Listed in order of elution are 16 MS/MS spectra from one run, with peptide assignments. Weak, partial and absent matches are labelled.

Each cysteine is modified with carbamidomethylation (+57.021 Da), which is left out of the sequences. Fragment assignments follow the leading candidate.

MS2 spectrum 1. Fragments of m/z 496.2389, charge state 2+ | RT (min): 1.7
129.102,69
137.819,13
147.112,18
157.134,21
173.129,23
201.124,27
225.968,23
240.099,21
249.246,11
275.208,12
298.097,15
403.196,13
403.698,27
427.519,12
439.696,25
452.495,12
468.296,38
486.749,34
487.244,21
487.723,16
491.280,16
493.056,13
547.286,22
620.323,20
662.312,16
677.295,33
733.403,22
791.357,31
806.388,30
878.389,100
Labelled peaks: 147.11 (y1 +K), 547.29 (y4 +ERD), 662.31 (y5 +D), 791.36 (y6 +E), 878.39 (y7 +S), 439.70 (y7++), 201.12 (b2 +IS), 129.10 (y1-H2O), 173.13 (a2), 487.72 (precursor-NH3++)
Leading candidate: ISEDERDK
Probability correct: 0.95

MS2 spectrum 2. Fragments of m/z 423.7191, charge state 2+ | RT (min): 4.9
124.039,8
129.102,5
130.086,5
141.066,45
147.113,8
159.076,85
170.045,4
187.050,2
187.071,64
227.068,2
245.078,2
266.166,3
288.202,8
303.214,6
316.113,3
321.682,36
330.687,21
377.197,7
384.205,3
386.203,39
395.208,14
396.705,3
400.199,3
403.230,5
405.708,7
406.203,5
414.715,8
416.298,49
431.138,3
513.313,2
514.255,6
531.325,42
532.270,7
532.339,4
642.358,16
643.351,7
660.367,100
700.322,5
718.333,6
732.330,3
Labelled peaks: 147.11 (y1 +K), 303.21 (y2 +R), 416.30 (y3 +L), 531.33 (y4 +D), 266.17 (y4++), 660.37 (y5 +E), 330.69 (y5++), 395.21 (y6++ +E), 187.07 (b2 +GE), 316.11 (b3 +E), 431.14 (b4 +D), 700.32 (b6 +LR), 129.10 (y1-H2O), 130.09 (y1-NH3), 513.31 (y4-H2O), 642.36 (y5-H2O), 321.68 (y5-H2O++), 386.20 (y6-H2O++), 159.08 (a2), 414.72 (precursor-H2O++), 227.07 (int(ED-H2O)), 245.08 (int(ED))
Leading candidate: GEEDLRK
Probability correct: 0.95

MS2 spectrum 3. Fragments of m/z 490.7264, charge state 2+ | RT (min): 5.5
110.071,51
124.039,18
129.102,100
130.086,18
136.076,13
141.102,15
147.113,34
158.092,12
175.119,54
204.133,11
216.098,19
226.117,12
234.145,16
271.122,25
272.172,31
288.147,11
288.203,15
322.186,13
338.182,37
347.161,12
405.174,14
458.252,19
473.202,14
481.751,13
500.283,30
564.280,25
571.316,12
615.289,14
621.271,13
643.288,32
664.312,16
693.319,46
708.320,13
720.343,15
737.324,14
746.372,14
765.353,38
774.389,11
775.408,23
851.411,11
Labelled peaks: 175.12 (y1 +R), 664.31 (y6), 765.35 (y7 +T), 216.10 (b2 +SQ), 158.09 (y1-NH3), 288.15 (y2-H2O)
Leading candidate: SQTGETAMR
Probability correct: 0.60

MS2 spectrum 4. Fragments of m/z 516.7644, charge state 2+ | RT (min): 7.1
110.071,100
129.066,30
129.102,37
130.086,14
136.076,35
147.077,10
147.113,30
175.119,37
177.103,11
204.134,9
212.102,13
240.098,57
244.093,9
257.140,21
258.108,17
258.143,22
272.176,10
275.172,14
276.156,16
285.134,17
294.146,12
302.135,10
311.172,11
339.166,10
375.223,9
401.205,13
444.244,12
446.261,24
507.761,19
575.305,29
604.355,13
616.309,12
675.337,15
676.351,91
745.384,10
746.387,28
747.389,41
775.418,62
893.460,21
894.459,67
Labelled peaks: 147.11 (y1 +K), 276.16 (y2 +E), 375.22 (y3 +V), 446.26 (y4 +A), 575.31 (y5 +E), 676.35 (y6 +T), 775.42 (y7 +V), 258.11 (b2 +EQ), 129.10 (y1-H2O), 130.09 (y1-NH3), 258.14 (y2-H2O), 240.10 (b2-H2O), 339.17 (b3-H2O), 507.76 (precursor-H2O++), 302.14 (int(TEA)), 401.21 (int(VTEA))
Leading candidate: EQVTEAVEK
Probability correct: 0.99

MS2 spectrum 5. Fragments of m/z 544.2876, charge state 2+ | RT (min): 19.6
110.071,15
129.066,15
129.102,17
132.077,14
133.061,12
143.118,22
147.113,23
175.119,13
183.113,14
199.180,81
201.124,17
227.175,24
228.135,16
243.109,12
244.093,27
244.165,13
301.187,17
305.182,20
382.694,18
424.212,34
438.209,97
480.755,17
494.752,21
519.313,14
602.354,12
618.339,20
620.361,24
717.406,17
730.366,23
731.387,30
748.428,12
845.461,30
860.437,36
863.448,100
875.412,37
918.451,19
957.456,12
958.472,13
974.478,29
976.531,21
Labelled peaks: 147.11 (y1 +K), 602.35 (y5), 731.39 (y6 +E), 860.44 (y7 +E), 974.48 (y8 +N), 228.14 (b2 +LN), 129.10 (y1-H2O), 957.46 (y8-NH3)
Leading candidate: LNEENDLLK
Probability correct: 0.95

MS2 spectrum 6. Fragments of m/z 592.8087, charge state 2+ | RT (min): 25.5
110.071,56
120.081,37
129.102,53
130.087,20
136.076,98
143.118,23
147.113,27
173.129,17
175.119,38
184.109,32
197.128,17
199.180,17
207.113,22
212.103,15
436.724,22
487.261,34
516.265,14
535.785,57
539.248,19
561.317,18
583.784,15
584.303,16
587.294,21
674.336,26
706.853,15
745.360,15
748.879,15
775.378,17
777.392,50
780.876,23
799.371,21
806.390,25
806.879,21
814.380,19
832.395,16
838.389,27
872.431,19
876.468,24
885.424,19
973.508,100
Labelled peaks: 175.12 (y1 +R), 561.32 (y4 +TVW), 777.39 (y6 +SE), 876.47 (y7 +V), 973.51 (y8 +P), 487.26 (y8++), 535.79 (y9++ +P), 212.10 (b2 +NP), 184.11 (a2), 584.30 (precursor-NH3++)
Leading candidate: NPPVSETVWR
Probability correct: 0.90

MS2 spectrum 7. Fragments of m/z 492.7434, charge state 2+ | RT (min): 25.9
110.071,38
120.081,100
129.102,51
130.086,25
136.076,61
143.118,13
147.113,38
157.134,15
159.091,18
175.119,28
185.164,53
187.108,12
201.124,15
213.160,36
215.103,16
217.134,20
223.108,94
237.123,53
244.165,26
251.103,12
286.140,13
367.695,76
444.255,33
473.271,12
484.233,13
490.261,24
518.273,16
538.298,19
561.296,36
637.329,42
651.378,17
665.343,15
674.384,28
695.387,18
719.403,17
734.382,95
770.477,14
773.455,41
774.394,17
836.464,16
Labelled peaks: no ion series assigned
Leading candidate: unassigned

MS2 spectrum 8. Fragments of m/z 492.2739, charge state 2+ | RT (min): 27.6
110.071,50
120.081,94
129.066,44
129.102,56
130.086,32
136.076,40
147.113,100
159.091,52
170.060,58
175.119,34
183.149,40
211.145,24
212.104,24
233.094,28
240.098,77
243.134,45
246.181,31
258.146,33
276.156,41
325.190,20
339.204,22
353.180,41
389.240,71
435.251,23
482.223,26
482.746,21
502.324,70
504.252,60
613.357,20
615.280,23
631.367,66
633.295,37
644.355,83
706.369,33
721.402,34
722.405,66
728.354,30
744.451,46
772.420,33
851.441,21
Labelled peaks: 147.11 (y1 +K), 389.24 (y3 +EL), 502.32 (y4 +L), 631.37 (y5 +E), 353.18 (b3 +(pyro)-QIQ), 482.22 (b4 +E), 129.10 (y1-H2O), 130.09 (y1-NH3), 613.36 (y5-H2O), 325.19 (a3)
Leading candidate: (pyro)-QIQELELK
Probability correct: 0.30
Could also be: (pyro)-QQIELELK, probability 0.30; (pyro)-QIQELLEK, probability 0.10
These differ by one swap of neighbours.

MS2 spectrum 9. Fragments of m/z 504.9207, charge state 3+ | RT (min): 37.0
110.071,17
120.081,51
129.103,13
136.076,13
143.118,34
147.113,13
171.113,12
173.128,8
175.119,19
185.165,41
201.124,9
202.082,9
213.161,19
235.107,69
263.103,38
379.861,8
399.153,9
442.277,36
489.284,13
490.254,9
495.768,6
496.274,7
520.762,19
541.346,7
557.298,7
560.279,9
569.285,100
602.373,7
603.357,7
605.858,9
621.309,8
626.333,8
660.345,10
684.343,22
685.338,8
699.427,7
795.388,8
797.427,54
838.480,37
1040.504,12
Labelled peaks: 175.12 (y1 +R), 489.28 (y4 +SNI), 602.37 (y5 +L), 1040.50 (y9), 520.76 (y9++), 569.29 (y10++ +P), 379.86 (y10+++), 263.10 (b2 +DF), 560.28 (y10-H2O++), 235.11 (a2), 173.13 (int(LS-CO)), 201.12 (int(LS)), 202.08 (int(SN)), 399.15 (int(PGED)), 110.07 (imm H), 120.08 (imm F)
Leading candidate: DFLPGEDHLSNIR
Probability correct: 0.90

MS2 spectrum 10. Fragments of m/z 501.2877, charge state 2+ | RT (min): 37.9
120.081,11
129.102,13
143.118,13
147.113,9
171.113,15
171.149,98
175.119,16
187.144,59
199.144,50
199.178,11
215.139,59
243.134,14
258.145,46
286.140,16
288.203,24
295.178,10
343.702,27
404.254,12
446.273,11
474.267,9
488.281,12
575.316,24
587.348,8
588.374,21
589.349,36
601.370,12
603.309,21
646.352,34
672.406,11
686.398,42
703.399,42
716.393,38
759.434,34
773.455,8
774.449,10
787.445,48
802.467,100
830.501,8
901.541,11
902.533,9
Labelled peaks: 175.12 (y1 +R), 446.27 (y4 +LTG), 575.32 (y5 +E), 646.35 (y6 +A), 759.43 (y7 +L), 243.13 (b2 +EI), 215.14 (a2)
Leading candidate: EILAELTGR
Probability correct: 0.85
Likely interfering peptide: VVVDALSGLK (2+), giving 147.11 (y1), 199.14 (b2), 404.25 (y4), 588.37 (y6), 703.40 (y7), 802.47 (y8), 901.54 (y9)

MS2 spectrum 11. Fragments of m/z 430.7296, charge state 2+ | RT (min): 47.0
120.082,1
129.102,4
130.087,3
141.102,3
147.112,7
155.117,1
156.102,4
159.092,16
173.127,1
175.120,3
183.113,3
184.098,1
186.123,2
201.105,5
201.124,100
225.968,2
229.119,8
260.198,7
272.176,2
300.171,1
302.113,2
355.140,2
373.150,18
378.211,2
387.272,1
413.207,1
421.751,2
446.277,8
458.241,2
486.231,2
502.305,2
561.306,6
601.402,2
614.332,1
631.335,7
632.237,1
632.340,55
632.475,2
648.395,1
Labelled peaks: 147.11 (y1 +K), 260.20 (y2 +I), 446.28 (y3 +W), 561.31 (y4 +D), 632.34 (y5 +A), 229.12 (b2 +DI), 129.10 (y1-H2O), 130.09 (y1-NH3), 614.33 (y5-H2O), 201.12 (a2), 272.18 (int(WI-CO)), 300.17 (int(WI)), 302.11 (int(DW)), 373.15 (int(ADW)), 159.09 (imm W)
Leading candidate: DIADWIK
Probability correct: 0.80

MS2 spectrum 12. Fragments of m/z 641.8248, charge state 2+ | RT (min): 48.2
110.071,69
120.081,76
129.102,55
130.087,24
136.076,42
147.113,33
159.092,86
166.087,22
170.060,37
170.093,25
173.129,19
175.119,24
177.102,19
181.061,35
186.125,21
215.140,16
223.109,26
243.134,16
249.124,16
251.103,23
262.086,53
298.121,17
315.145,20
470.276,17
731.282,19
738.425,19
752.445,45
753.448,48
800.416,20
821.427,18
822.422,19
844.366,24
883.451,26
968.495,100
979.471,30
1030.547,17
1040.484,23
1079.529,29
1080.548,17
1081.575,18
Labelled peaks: 175.12 (y1 +R), 821.43 (y7), 968.50 (y8 +F), 315.15 (b2 +WQ), 1079.53 (y9-NH3), 298.12 (b2-NH3), 120.08 (imm F), 159.09 (imm W)
Leading candidate: WQFNTNVAFR
Probability correct: 0.60

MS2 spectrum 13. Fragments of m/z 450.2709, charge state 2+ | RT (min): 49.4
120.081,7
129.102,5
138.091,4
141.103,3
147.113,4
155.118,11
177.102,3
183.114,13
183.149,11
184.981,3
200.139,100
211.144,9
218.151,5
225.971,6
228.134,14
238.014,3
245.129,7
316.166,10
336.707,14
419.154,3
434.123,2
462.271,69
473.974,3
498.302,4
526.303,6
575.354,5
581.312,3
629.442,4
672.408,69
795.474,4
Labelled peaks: 147.11 (y1 +K), 218.15 (y2 +A), 462.27 (y4 +PF), 575.35 (y5 +L), 672.41 (y6 +P), 336.71 (y6++), 228.13 (b2 +NL), 129.10 (y1-H2O), 200.14 (a2), 183.15 (int(LP-CO)), 211.14 (int(LP)), 245.13 (int(PF)), 316.17 (int(PFA)), 526.30 (int(PLPFA)), 120.08 (imm F)
Leading candidate: NLPLPFAK
Probability correct: 0.90

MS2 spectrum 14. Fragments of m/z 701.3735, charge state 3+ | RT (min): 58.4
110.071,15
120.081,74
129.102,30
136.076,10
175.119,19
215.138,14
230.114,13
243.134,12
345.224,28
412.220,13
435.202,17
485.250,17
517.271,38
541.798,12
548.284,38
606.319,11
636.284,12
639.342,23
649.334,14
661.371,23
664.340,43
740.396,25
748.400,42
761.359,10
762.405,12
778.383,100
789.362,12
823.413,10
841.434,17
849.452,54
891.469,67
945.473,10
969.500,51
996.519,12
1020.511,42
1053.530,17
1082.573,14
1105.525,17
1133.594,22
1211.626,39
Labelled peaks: no ion series assigned
Leading candidate: none found

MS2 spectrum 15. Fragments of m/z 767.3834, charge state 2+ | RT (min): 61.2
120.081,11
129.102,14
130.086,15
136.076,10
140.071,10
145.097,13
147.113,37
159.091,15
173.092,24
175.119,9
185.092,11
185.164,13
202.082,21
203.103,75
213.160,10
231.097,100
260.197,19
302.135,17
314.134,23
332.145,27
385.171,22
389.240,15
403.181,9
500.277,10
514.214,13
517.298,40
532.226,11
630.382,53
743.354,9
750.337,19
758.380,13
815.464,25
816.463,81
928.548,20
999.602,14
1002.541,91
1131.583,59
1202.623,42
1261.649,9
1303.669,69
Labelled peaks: no ion series assigned
Leading candidate: unknown
A peptide near this m/z would explain some peaks: TETAEWWLQEIK (2+), giving 147.11 (y1), 231.10 (b2), 260.20 (y2), 332.15 (b3), 389.24 (y3), 403.18 (b4), 517.30 (y4), 532.23 (b5), 630.38 (y5), 816.46 (y6), 1002.54 (y7), 1131.58 (y8), 1202.62 (y9), 1303.67 (y10)

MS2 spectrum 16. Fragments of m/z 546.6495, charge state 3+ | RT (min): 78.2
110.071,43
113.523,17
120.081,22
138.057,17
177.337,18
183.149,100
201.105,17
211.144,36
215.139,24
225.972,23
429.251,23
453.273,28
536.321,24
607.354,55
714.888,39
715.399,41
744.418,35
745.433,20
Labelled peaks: no ion series assigned
Leading candidate: unknown

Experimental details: Origin (species): Scophthalmus maximus. The sample: material: liver lipid droplets; time: 48 hours post-injection; treatment: PBS injection (control). Digestion protease: trypsin. Instrument = Q Exactive HF; fragmentation = HCD.